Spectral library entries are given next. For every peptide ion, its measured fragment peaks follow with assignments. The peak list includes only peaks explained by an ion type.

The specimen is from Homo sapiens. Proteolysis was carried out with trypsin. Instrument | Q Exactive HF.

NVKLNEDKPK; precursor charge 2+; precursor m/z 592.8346
<pre>
129.1023 -- 999 [y(1)-H2O];
147.1126 -- 200 [y(1)];
186.1235 -- 690 [a(2)];
214.1160 -- 122 [b(2)];
226.1539 -- 128 [y(2)-H2O];
244.1658 -- 225 [y(2)];
486.2787 -- 218 [y(8) 2+];
730.3759 -- 124 [y(6)];
843.4499 -- 224 [y(7)];
971.5496 -- 165 [y(8)]
</pre>
Confidence: almost certain